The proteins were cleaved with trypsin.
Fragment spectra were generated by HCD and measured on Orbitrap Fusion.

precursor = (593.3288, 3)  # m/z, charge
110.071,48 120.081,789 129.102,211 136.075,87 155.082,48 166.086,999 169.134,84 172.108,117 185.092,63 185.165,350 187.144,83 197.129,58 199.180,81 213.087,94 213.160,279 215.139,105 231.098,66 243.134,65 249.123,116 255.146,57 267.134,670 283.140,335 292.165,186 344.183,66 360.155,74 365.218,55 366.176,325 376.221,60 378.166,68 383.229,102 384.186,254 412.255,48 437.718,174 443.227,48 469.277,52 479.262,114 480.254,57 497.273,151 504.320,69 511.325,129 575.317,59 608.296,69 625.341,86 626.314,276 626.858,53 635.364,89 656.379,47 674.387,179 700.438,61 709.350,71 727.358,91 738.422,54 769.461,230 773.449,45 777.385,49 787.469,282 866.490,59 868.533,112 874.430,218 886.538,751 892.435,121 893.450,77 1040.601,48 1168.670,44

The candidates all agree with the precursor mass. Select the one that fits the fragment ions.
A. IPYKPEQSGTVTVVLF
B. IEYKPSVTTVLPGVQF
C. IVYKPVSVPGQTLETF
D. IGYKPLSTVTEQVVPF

IVYKPVSVPGQTLETF (C).

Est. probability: 99%
Assignments: Imm-F (120.081); Imm-Y (136.075); internal PG (155.082); y1 (166.086); internal PV-CO (169.134); a2 (185.165); internal TL-CO (187.144); internal PV (197.129); internal ET-H2O (213.087); b2 (213.160); internal TL (215.139); internal ET (231.098); internal LE (243.134); y2-H2O (249.123); y2 (267.134); internal PGQ (283.140); internal YK (292.165); internal TLE (344.183); b3 (376.221); y3-H2O (378.166); internal PVSV (383.229); internal PGQT (384.186); internal KPVS (412.255); internal PGQTL (497.273); b4 (504.320); internal PGQTLE (626.314); b12++ (635.364); b6 (700.438); b7-H2O (769.461); b7 (787.469); b8-H2O (868.533); y8-H2O (874.430); b8 (886.538); y8 (892.435); b11 (1168.670)